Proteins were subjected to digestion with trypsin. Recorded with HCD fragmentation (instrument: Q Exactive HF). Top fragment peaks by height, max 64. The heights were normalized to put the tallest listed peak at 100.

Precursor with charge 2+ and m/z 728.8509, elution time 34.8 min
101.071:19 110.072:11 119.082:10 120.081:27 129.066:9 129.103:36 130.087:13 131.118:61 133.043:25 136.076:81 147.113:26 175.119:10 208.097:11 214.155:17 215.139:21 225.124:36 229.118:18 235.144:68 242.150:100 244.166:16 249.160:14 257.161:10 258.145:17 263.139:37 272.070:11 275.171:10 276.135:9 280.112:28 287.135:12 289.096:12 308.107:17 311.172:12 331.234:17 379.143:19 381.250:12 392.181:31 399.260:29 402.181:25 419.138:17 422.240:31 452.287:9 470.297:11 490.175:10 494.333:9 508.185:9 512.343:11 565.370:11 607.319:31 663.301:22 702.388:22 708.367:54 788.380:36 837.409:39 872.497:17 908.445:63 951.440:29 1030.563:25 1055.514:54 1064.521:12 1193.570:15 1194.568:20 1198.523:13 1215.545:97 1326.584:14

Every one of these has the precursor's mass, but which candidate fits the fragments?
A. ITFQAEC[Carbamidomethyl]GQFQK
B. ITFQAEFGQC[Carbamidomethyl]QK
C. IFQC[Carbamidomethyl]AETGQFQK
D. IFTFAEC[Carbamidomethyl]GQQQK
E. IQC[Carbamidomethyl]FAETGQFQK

E, sequence IQC[Carbamidomethyl]FAETGQFQK.

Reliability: 99%
Fragment assignments:
101.071	immonium Q
120.081	immonium F
129.103	y1-H2O
130.087	y1-NH3
133.043	immonium C(cam)
147.113	y1
214.155	a2
225.124	b2-NH3
242.150	b2
257.161	y2-H2O
258.145	y2-NH3
275.171	y2
276.135	QF internal
280.112	C[Carbamidomethyl]F-CO internal
287.135	TGQ internal
289.096	QC[Carbamidomethyl] internal
308.107	C[Carbamidomethyl]F internal
379.143	C[Carbamidomethyl]FA internal
402.181	b3
422.240	y3
508.185	C[Carbamidomethyl]FAE internal
607.319	y5
663.301	y11-H2O++
708.367	y6
837.409	y7
908.445	y8
1055.514	y9
1198.523	y10-NH3
1215.545	y10
1326.584	y11-NH3